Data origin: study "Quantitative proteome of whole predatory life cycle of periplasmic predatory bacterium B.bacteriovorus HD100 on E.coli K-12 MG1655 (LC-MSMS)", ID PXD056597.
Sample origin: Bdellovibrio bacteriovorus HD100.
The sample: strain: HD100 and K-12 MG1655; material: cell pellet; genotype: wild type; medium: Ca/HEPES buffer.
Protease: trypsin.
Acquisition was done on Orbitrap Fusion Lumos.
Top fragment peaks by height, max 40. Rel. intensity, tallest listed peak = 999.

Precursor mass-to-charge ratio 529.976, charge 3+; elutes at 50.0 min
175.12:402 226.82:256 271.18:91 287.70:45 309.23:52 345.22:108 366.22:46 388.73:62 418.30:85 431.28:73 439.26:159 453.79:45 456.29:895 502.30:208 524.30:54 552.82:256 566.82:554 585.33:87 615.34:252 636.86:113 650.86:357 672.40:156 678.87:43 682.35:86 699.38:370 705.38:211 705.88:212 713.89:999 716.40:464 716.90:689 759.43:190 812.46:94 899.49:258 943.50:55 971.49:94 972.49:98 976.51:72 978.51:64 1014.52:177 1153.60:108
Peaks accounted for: 175.12 = y1 | 271.18 = y2-NH3 | 287.70 = b2²⁺ | 345.22 = b3²⁺ | 388.73 = b4²⁺ | 418.30 = b1 | 439.26 = y4-NH3 | 456.29 = y4 | 502.30 = b6²⁺ | 524.30 = prec-NH3³⁺ | 566.82 = b7²⁺ | 585.33 = y5 | 615.34 = b8²⁺ | 650.86 = b9²⁺ | 672.40 = b3-NH3 | 682.35 = y6-NH3 | 699.38 = y6 | 759.43 = b4-NH3 | 812.46 = y7 | 899.49 = y8 | 1014.52 = y9 | 1153.60 = y10-NH3
Peptide candidates:
  (tmtpro)-IRDSINEPALR	almost certain
Molecular formula: C62[13C]7H119N19[15N]2O21; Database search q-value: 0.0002; Protein: Dihydroorotase (pyrC, Q6MJT0); Measured neutral mass: 1586.906 Da; Order not fixed by the main ion series: none